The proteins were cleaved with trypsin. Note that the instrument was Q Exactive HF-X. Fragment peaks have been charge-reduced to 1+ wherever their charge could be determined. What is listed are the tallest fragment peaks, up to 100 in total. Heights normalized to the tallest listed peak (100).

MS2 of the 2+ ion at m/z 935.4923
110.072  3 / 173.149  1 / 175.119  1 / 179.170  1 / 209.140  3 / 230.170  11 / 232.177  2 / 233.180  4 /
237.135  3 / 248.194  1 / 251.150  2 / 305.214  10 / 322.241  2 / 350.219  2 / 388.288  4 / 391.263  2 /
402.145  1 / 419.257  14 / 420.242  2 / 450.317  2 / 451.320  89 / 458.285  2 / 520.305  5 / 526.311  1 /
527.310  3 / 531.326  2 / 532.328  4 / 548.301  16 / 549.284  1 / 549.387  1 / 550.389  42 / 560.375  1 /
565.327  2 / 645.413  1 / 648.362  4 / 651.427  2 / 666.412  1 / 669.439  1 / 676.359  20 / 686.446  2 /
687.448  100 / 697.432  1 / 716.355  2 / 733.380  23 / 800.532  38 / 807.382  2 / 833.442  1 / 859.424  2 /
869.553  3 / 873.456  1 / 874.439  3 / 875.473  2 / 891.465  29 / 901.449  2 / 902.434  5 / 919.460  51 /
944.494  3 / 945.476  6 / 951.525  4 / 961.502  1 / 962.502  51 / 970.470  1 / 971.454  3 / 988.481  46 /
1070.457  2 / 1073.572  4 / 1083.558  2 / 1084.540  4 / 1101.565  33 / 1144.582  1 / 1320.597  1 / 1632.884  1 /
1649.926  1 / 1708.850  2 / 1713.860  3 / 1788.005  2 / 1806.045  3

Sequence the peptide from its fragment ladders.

Precursor (2+) at m/z 935.4923: neutral mass 1868.970 Da.

y ladder, starting at 19.018 for water plus a proton, read from the C-terminus:
y1 451.320: +432.302 = K(+304.21)
y2 550.389: +99.069 = V
y3 687.448: +137.059 = H
y4 800.532: +113.084 = L/I
y5 951.525: +150.993 = C(+47.98)
From the final y ion to the full peptide (MH+): 918.45 = an unassigned stretch

For the b series, read from the N-terminus and start from a proton (1.007):
b1 419.257: +418.250 = N with the terminal +304.21
b2 548.301: +129.044 = E
b3 676.359: +128.058 = Q
b4 733.380: +57.021 = G
b5 919.460: +186.080 = W
b6 1070.457: +150.997 = C(+47.98)
b8 1320.597: +250.140 = tentatively H + L/I, order unknown
What remains between the final b ion and the whole peptide (MH+, less water)? 531.37 = tentatively K(+304.21) + V, order unknown

[+304.2071]-NEQGWC[+47.9847]IHVK[+304.2071], calculated mass 1868.970 Da, is the peptide that was matched. Note that the steps do not separate L from I.

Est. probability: 90%
Explained peaks:
451.320,y1
550.389,y2
687.448,y3
800.532,y4
951.525,y5
419.257,b1
548.301,b2
676.359,b3
733.380,b4
919.460,b5
1070.457,b6
1320.597,b8
669.439,y3-H2O
716.355,b4-NH3
901.449,b5-H2O
902.434,b5-NH3
391.263,a1
520.305,a2
648.362,a3
891.465,a5
209.140,internal HV-CO
237.135,internal HV
251.150,internal IH
350.219,internal IHV
402.145,internal C[+47.9847]IH
110.072,imm. H
305.214,cleaved tag